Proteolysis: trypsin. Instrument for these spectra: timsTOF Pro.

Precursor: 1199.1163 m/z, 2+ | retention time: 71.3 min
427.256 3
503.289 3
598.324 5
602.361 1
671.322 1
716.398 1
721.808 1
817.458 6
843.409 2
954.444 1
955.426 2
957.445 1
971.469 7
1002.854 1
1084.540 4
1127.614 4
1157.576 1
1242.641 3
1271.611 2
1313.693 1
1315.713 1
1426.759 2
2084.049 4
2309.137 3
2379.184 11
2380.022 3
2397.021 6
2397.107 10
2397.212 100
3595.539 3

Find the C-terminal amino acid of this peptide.
Residue: arginine (R).

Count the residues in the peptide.
Number of residues: 22.

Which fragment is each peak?
parent	2397.21
b9	971.47
y7	817.46
b6	598.32
b10	1084.54
y19	2084.05
y10	1127.61
y11	1242.64
b4	427.26
y4	503.29
y13	1426.76
y12	1313.69
y6	716.40
y5	602.36
b9-NH3	954.44

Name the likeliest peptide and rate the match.
EALLGNC(+57.02)NVIADPNVTNVQVTR [99%]

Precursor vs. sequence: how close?
We calculate m/z 1199.1132, so the error is +2.6 ppm.

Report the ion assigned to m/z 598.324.
m/z 598.324 is labelled b6, which refers to the first 6 residues (EALLGN), charge 1+.

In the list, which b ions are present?
b4, b6, b9 and b10.

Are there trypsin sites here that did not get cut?
Missed cleavages: none.